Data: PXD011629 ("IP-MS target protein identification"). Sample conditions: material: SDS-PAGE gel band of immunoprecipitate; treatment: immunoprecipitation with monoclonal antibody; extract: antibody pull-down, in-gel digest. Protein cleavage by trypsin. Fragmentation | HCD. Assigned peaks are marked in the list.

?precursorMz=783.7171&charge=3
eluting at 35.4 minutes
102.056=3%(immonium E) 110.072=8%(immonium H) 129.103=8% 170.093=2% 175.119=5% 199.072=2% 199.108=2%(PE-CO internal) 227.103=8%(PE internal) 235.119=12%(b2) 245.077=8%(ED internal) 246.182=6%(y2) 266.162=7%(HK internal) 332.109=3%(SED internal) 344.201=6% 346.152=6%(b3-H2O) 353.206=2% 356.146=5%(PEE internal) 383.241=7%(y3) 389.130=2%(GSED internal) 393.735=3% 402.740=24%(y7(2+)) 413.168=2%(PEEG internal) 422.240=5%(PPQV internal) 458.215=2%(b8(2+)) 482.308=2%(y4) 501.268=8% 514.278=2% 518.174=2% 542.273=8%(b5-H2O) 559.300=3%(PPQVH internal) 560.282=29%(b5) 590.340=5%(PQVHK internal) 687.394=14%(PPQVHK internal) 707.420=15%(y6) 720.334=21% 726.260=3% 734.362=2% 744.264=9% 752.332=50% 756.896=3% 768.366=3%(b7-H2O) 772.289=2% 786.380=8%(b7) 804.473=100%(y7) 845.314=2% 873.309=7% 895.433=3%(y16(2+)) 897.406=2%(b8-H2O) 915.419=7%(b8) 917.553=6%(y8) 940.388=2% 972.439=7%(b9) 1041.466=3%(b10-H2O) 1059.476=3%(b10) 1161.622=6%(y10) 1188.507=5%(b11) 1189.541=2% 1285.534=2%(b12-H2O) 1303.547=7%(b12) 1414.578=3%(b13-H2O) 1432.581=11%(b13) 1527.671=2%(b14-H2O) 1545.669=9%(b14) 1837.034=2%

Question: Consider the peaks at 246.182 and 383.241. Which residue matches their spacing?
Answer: The step is 137.059; histidine (H) has residue mass 137.059 and matches it.

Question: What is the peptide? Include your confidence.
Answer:
- HPEPVPEEGSEDELPPQVHKV (prob. 0.99)

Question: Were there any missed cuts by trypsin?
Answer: The chain stayed uncut after K20, which makes 1.

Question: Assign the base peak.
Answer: You are looking at y7 at m/z 804.473, which corresponds to the last 7 residues (PPQVHKV), charge 1+.

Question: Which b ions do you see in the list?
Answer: b2, b5, b7, b8, b9, b10, b11, b12, b13 and b14.